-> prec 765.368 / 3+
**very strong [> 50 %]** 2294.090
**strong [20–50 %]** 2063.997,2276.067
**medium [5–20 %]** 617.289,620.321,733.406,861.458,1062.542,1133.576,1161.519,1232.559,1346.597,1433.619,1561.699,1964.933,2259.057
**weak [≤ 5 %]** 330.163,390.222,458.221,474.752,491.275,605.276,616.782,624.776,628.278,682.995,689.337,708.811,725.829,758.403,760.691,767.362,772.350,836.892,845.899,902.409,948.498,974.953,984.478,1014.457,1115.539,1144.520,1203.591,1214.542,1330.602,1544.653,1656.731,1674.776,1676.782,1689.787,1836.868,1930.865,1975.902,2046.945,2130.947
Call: TEVQFGHAGSFANSQLETAATK
Confidence: near certain, 99%
Formula: C99H152N28O35
Monoisotopic mass: 2293.0975 Da
Explained intensity: 74%
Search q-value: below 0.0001
From protein: ATP citrate synthase (PDIGIT_LOCUS504, A0A9W4XD58)
Species: Periconia digitata
Order not shown by the fragments: T1-E2, G6-S10, T18-A19, T21-K22
Fragment annotation: 491.275: y5, 620.321: y6, 733.406: y7, 861.458: y8, 948.498: y9, 474.752: y9++, 1062.542: y10, 1133.576: y11, 1689.787: y17, 1836.868: y18, 1964.933: y19, 2063.997: y20, 330.163: b3, 458.221: b4, 1014.457: b10, 1161.519: b11, 1232.559: b12, 616.782: b12++, 1346.597: b13, 1433.619: b14, 1561.699: b15, 1674.776: b16, 902.409: b17++, 1975.902: b19, 2046.945: b20, 1115.539: y11-H2O, 836.892: y17-NH3++, 1144.520: b11-NH3, 1214.542: b12-H2O, 708.811: b14-NH3++, 1544.653: b15-NH3, 772.350: b15-H2O++, 1656.731: b16-H2O, 2130.947: b21-NH3, 2294.090: p

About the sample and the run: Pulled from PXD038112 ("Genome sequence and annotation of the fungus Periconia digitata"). The analysed material came from Periconia digitata. Experimental condition: strain: Y3 (CNCM I-4278); material: mycelium. Digestion: trypsin. The instrument in this experiment was timsTOF Pro.